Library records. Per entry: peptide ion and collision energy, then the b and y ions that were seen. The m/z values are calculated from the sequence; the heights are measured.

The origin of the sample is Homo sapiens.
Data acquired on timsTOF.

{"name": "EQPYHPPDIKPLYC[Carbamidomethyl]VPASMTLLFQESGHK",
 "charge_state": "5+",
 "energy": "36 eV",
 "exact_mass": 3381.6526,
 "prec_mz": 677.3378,
 "mz_values": [428.2252,919.4507,1089.5398,1290.6511,685.3264,1058.5629,902.9396,724.8638,773.3901,832.3948,945.4789,416.7010],
 "intensity_values": [100.0,98.3,82.9,68.4,59.8,47.9,47.0,44.4,43.6,41.9,41.9,40.2],
 "annotation": ["y4","b15(2+)","y19(2+)","y11","y6","y9","y16(2+)","y13(2+)","y14(2+)","y7","y8","y7(2+)"]}

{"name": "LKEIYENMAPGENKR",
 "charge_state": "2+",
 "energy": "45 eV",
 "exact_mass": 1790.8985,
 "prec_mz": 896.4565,
 "mz_values": [371.2289,700.3737,1145.5367,771.4108,417.2568,303.2139,1021.5023,484.3130,890.4618,1016.4942,647.3763,1308.6001,603.3209,1092.5394,902.4512,1421.6842,776.4189],
 "intensity_values": [100.0,76.4,68.1,57.6,55.6,48.6,41.7,41.0,34.7,34.7,29.9,26.4,25.7,23.6,16.0,9.0,6.9],
 "annotation": ["b3","y6","y10","y7","y3","y2","b8","b4","b7","y9","b5","y11","y5","b9","y8","y12","b6"]}

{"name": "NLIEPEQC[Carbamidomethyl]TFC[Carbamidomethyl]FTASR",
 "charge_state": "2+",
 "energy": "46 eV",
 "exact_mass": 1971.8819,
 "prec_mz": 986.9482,
 "mz_values": [470.2609,434.2358,741.3348,333.1881,1085.4932,341.2183,1503.6355,1149.4816,1632.6781,1277.5402,989.4509,581.3042,888.4033,567.3137,1232.5616],
 "intensity_values": [100.0,78.9,75.2,70.7,67.0,58.7,56.9,51.4,50.4,48.6,44.9,33.0,22.9,20.2,9.2],
 "annotation": ["b4","y4","y6","y3","b9","b3","y12","y9","y13","y10","y8","y5","y7","b5","b10"]}

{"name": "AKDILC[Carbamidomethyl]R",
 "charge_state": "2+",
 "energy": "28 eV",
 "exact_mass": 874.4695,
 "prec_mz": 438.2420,
 "mz_values": [676.3447,448.2337,428.2504,561.3177,541.3344,335.1496,804.4396],
 "intensity_values": [100.0,27.7,19.8,16.0,13.7,7.6,2.9],
 "annotation": ["y5","y3","b4","y4","b5","y2","y6"]}

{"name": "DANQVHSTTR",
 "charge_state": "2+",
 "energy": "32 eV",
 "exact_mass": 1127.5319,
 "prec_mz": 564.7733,
 "mz_values": [464.2463,429.1729,601.3052,665.3002,528.2413,828.4323,942.4752,954.4276,301.1143,700.3737],
 "intensity_values": [100.0,82.5,78.3,65.8,65.0,54.2,54.2,53.3,50.8,40.0],
 "annotation": ["y4","b4","y5","b6","b5","y7","y8","b9","b3","y6"]}